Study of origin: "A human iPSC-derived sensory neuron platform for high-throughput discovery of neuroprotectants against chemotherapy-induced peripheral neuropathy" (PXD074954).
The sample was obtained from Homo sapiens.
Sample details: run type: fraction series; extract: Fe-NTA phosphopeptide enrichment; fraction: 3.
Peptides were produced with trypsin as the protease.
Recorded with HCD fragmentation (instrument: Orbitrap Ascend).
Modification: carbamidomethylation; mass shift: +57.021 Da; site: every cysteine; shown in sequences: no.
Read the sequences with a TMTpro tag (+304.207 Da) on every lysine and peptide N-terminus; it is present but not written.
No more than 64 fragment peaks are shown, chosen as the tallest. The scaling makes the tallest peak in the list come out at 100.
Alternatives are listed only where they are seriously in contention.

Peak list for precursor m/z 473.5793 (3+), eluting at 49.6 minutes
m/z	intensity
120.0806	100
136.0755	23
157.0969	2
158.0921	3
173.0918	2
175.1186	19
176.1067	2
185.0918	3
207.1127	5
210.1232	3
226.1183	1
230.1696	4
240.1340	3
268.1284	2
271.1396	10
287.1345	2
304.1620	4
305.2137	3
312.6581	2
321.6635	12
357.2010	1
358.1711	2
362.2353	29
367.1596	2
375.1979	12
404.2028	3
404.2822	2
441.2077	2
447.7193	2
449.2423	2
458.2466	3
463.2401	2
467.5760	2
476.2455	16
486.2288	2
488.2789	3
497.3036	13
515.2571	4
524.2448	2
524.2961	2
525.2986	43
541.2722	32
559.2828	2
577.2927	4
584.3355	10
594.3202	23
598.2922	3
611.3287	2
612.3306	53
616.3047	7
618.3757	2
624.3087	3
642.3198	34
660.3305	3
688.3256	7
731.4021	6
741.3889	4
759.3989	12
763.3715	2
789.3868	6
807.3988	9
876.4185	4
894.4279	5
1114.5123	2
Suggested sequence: GYSFT[-18.0106]TTAER
Estimated confidence: 0.60
Next best: GYSFTT[-18.0106]TAER, probability 0.25
The fragments leave the site open.
Annotated peaks under the best match: 120.0806: imm(F); 612.3306: b(3); 525.2986: b(2); 642.3198: y(6)-H2O; 362.2353: b(1); 136.0755: imm(Y); 594.3202: b(3)-H2O; 175.1186: y(1); 476.2455: y(4); 497.3036: a(2); 759.3989: b(4); 375.1979: y(3); 321.6635: y(6)-H2O^2+; 584.3355: a(3); 807.3988: y(7); 789.3868: y(7)-H2O; 731.4021: a(4); 894.4279: y(8); 304.1620: y(2); 876.4185: y(8)-H2O; 741.3889: b(4)-H2O; 577.2927: y(5); 660.3305: y(6); 158.0921: y(1)-NH3; 185.0918: int(T[-18.0106]T); 305.2137: tag ion; 404.2028: y(7)^2+; 467.5760: parent-H2O^3+; 559.2828: y(5)-H2O; 157.0969: int(T[-18.0106]T-CO); 358.1711: y(3)-NH3; 287.1345: y(2)-NH3; 173.0918: int(TA); 447.7193: y(8)^2+